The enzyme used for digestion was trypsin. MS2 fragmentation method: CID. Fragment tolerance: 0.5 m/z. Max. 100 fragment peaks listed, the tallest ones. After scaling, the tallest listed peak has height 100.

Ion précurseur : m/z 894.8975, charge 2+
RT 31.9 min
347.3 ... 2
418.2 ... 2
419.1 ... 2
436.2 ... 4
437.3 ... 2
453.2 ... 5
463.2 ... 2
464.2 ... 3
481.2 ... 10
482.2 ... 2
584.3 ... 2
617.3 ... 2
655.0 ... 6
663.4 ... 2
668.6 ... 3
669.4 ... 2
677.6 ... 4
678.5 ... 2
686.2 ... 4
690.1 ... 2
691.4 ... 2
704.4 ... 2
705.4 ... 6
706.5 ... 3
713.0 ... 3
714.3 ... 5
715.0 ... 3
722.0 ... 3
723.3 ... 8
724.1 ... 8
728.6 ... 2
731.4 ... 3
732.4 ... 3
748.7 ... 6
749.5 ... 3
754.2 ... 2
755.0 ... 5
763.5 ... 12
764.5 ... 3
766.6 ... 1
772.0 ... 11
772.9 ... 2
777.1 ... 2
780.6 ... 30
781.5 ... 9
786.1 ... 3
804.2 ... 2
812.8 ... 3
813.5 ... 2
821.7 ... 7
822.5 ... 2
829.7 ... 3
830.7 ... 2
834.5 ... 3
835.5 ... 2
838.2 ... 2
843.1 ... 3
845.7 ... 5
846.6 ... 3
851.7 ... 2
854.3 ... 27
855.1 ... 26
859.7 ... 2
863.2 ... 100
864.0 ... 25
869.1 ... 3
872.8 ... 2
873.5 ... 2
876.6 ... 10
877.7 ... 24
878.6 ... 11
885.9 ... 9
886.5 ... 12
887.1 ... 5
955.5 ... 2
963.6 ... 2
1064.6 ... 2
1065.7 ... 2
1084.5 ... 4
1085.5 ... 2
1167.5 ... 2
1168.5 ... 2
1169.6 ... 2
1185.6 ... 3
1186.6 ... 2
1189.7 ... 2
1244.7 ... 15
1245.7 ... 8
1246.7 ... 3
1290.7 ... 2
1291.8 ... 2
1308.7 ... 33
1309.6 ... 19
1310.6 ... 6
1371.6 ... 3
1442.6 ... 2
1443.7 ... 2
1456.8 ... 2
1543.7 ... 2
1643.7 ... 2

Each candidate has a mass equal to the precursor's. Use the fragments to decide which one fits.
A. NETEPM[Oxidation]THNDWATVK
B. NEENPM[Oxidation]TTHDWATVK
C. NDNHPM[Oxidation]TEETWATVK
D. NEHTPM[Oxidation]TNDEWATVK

C - NDNHPM[Oxidation]TEETWATVK.

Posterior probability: 99%
Assigned peaks:
| m/z | ion |
|---|---|
| 418.2 | y_4 |
| 705.4 | y_6 |
| 834.5 | y_7 |
| 1064.6 | y_9 |
| 1308.7 | y_11 |
| 655.0 | y_11(2+) |
| 780.6 | y_13(2+) |
| 481.2 | b_4 |
| 1084.5 | b_9 |
| 1185.6 | b_10 |
| 1371.6 | b_11 |
| 1543.7 | b_13 |
| 1290.7 | y_11-H2O |
| 464.2 | b_4-NH3 |
| 763.5 | b_13-H2O(2+) |
| 453.2 | a_4 |
| 885.9 | prec-H2O(2+) |
| 482.2 | b_4 13C |
| 706.5 | y_6 13C |
| 835.5 | y_7 13C |
| 1065.7 | y_9 13C |
| 1085.5 | b_9 13C |
| 1186.6 | b_10 13C |
| 1291.8 | y_11-H2O 13C |
| 1309.6 | y_11 13C |